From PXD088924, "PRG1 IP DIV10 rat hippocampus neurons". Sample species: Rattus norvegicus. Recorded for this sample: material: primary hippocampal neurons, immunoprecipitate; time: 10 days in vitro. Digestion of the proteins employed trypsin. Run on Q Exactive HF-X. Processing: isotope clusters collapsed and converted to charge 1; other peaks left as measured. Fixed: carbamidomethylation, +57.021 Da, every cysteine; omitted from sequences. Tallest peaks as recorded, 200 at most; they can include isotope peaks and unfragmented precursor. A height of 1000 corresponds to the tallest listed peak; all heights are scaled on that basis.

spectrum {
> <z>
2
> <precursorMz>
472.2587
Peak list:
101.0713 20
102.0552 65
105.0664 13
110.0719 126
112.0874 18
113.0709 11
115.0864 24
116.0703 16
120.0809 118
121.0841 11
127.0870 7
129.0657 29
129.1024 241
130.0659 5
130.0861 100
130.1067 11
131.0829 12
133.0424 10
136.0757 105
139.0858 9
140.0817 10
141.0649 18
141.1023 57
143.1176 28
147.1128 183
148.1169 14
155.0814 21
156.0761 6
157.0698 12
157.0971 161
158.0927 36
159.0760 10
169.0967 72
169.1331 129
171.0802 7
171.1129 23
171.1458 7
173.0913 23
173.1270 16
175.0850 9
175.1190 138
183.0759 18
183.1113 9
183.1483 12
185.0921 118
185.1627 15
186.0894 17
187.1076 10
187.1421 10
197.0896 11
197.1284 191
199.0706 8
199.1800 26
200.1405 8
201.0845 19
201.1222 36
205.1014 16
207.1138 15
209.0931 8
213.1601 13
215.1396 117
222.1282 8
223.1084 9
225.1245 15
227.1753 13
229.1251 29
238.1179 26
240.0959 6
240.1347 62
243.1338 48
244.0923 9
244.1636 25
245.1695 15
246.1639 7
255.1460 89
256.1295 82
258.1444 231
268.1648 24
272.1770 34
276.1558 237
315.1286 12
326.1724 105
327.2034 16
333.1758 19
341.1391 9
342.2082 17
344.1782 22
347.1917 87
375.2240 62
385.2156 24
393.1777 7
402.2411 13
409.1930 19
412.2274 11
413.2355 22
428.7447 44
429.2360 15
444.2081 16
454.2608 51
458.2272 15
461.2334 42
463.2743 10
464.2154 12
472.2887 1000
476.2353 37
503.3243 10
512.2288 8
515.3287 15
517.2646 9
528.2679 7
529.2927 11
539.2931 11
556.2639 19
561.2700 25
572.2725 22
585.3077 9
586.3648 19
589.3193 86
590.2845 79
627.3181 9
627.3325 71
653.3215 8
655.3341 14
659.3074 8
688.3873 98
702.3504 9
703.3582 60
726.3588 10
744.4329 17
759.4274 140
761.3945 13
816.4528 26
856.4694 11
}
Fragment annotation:
147.1128,y1+
276.1558,y2+
347.1917,y3+
476.2353,y4+
589.3193,y5+
688.3873,y6+
759.4274,y7+
856.4694,y8+
428.7447,y8++
185.0921,b2+
256.1295,b3+
129.1024,y1-H2O+
130.0861,y1-NH3+
258.1444,y2-H2O+
458.2272,y4-H2O+
238.1179,b3-H2O+
157.0971,a2+
268.1648,internal PAV
102.0552,imm. E
130.1067,y1-H2O+ iso1
148.1169,y1+ iso1
What it could be:
  SPAVLEAEK | 99%
Modifications: none
Molecular formula: C41H70N10O15
Mass error: +0.7 ppm
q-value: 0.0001
Neutral mass: 942.503 Da
Residues whose order the peaks leave open: none